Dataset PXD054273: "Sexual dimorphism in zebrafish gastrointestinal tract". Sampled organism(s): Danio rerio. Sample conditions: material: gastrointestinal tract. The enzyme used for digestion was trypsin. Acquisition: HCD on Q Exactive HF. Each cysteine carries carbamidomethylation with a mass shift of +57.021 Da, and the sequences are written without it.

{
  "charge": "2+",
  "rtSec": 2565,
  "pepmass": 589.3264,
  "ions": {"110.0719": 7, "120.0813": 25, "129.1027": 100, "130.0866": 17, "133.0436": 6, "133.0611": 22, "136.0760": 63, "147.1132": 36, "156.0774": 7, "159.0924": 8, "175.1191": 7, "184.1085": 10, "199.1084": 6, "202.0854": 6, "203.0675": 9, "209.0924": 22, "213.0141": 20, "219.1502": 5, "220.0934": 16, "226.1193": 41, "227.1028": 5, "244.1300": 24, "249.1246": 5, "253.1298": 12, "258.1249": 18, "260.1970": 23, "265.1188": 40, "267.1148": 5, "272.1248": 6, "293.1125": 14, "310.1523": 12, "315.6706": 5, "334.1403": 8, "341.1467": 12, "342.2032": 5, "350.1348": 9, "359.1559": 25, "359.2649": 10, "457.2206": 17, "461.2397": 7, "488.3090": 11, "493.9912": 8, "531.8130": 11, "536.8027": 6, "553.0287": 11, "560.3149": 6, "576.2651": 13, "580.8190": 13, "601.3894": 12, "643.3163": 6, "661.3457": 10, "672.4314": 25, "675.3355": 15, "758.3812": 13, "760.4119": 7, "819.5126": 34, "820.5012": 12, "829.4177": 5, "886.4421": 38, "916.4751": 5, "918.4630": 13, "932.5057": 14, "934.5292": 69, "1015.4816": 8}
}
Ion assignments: y1 = 147.11; y2 = 260.20; y3 = 359.26; y4 = 488.31; y5 = 601.39; y6 = 672.43; y7 = 819.51; y8 = 934.53; y9^2 = 531.81; b2 = 244.13; b3 = 359.16; b8 = 918.46; y1-18 = 129.10; y1-17 = 130.09; b2-18 = 226.12; b2-17 = 227.10; b3-18 = 341.15; p-17^2 = 580.82; int(DFA) = 334.14; int(IEV) = 342.20; int(FAIE) = 461.24; immonium F = 120.08
Match: DKDFAIEVIK
ID confidence: 0.99
PTMs: none
Bonds covered: 9 of 9
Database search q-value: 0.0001
Protein match: inorganic diphosphatase (ppa2, A0A0R4IRJ2)
Residues: 265-274
Protein's organism: Danio rerio
Precursor neutral mass: 1176.638 Da
Stretches of unproven order: none